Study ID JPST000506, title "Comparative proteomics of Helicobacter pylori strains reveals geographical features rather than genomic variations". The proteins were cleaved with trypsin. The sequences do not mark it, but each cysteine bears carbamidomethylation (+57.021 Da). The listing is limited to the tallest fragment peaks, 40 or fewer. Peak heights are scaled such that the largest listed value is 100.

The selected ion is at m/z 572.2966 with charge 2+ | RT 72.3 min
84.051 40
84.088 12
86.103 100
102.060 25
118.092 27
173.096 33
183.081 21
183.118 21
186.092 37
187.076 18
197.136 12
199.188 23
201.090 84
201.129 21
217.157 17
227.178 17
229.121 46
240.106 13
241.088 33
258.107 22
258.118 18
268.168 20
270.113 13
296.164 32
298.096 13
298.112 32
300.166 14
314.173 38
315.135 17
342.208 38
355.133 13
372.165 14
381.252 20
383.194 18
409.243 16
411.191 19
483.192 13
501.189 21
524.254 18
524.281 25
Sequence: EALLDAGQEVV, probable, 90%
Elemental formula: C49H82N12O19
Precursor error: -2.9 ppm
Backbone bonds with an ion: 3 of 10
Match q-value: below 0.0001
Residues the ladder does not order: E1-A2, L4-E9
Fragment annotation: 173.096 [a2], 183.081 [b2-H2O], 201.090 [b2], 217.157 [y2], 296.164 [b3-H2O], 314.173 [b3], 315.135 [internal-GQE], 342.208 [internal-LLD], 409.243 [b4-H2O], 524.281 [b5-H2O]